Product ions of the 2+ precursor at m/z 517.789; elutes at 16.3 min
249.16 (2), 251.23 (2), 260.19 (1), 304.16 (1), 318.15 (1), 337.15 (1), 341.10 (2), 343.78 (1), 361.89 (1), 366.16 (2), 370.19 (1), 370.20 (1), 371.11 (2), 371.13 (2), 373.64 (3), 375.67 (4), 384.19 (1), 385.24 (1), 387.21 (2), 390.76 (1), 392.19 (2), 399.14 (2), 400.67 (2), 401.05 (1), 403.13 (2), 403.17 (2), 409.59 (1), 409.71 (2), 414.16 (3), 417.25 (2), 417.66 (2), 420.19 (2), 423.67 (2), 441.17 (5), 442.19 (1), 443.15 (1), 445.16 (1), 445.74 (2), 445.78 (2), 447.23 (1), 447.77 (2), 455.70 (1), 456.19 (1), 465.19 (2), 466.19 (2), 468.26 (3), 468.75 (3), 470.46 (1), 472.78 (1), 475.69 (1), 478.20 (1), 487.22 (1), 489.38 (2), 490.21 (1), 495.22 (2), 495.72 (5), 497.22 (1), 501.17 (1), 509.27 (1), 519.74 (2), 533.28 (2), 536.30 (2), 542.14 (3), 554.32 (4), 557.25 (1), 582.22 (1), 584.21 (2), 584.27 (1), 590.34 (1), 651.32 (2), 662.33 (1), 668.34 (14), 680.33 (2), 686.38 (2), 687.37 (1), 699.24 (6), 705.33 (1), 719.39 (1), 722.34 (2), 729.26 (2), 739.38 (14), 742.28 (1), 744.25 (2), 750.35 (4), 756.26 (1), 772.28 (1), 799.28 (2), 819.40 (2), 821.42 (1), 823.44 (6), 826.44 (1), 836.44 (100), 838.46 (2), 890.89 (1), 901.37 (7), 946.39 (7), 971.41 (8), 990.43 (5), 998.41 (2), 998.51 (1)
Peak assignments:
y2 +ER 304.16
y3 +L 417.25
y4 +H 554.32
y5 +N 668.34
y6 +A 739.38
y6(2+) 370.20
y7 +P 836.44
y8(2+) +V 468.26
y4-18 536.30
y5-17 651.32
y6-17 722.34
y7-17 819.40
y7-18(2+) 409.71
parent-17(2+) 509.27
int PANHL 533.28
Match: VVPANHLER
Reliability: confident
Modifications: none; Calculated mass: 1033.5669 Da; Share of listed intensity explained: 46%; Backbone bonds with an ion: 7 of 8; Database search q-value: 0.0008; Source protein: Peptidase, M16 family (CCNA_03699, A0A0H3CC94); Protein positions: 132-140; Protein's organism: Caulobacter vibrioides; Precursor neutral mass: 1033.563 Da; Specificity: one end was not made by the enzyme; Order not shown by the fragments: E8-R9

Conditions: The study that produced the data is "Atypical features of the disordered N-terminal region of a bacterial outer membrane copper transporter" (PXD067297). The origin of the sample is Caulobacter vibrioides NA1000. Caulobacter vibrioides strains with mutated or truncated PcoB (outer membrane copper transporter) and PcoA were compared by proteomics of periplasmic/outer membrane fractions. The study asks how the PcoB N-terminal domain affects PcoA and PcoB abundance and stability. Peptides were produced with trypsin as the protease. Acquired on timsTOF Pro.